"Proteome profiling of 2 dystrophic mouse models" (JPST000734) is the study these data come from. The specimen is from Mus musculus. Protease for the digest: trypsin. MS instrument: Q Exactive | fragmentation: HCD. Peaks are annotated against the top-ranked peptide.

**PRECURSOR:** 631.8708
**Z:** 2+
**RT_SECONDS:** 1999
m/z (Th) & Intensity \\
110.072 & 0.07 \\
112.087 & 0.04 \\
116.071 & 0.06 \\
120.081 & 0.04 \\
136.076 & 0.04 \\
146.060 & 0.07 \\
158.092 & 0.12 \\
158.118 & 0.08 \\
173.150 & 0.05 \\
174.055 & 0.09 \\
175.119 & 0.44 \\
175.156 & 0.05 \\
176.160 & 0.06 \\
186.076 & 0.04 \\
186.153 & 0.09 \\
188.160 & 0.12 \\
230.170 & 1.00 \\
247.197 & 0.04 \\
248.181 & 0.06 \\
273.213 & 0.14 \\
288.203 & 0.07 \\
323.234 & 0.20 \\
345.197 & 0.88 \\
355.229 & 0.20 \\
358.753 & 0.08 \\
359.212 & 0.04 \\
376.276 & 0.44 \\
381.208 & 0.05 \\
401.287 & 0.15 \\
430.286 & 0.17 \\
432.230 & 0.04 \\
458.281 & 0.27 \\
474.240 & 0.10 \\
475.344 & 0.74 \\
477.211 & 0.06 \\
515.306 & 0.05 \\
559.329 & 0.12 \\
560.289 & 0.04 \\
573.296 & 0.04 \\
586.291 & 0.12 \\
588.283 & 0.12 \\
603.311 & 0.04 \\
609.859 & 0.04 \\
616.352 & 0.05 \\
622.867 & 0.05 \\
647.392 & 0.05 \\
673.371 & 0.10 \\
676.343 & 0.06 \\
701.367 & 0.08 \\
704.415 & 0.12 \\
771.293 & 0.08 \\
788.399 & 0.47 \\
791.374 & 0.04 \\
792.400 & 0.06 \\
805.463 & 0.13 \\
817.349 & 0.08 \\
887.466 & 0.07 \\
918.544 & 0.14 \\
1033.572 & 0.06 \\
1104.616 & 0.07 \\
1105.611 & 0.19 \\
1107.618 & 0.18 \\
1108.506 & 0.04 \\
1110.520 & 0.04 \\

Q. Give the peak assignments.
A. {"230.170": "cleaved tag", "345.197": "b1", "376.276": "y1", "430.286": "a2", "458.281": "b2", "475.344": "y2", "559.329": "b3", "616.352": "b4", "622.867": "precursor-H2O^2", "647.392": "y4", "673.371": "b5", "704.415": "y5", "788.399": "b6", "805.463": "y6", "887.466": "b7", "918.544": "y7"}

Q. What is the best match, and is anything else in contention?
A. [+229.1629]-DITGGDVK[+229.1629]
Reliability: confident

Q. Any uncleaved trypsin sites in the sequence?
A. There are none.

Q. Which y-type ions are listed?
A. y1, y2, y4, y5, y6 and y7.